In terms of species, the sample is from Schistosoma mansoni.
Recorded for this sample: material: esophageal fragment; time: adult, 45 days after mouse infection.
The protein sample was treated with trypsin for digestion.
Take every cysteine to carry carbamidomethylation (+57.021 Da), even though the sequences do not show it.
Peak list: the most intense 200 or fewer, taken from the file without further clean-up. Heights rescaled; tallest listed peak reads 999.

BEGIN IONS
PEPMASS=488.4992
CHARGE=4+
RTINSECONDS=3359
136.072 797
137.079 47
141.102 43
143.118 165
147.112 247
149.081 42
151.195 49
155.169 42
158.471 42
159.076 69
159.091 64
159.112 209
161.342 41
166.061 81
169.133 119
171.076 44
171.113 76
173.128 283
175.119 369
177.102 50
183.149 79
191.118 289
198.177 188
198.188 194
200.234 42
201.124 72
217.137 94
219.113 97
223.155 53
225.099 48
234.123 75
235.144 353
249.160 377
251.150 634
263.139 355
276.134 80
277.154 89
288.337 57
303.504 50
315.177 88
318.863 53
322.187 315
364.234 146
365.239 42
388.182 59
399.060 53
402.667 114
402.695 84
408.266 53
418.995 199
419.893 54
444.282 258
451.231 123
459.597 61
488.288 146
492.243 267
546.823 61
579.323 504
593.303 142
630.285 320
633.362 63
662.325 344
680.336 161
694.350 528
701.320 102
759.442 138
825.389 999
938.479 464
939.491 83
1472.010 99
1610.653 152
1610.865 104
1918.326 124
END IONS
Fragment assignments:
y1 +R: 175.119
y2 +F: 322.187
y3 +E: 451.231
y4 +K: 579.323
y5 +D: 694.350
y6 +M: 825.389
y7 +L: 938.479
b2 +LH: 251.150
b3 +L: 364.234
b5 +DN: 593.303
b6 +S: 680.336
b6-18: 662.325
a2: 223.155
b3 isotope: 365.239
First choice: LHLDNSAVYLMDKEFR
Confidence: 99%
Not ruled out: none found
Elemental formula: C87H135N23O26S; Mass error: +0.4 ppm; Bonds covered: 11 of 15; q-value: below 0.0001; Order not shown by the fragments: L1-H2, D4-N5, A7-Y9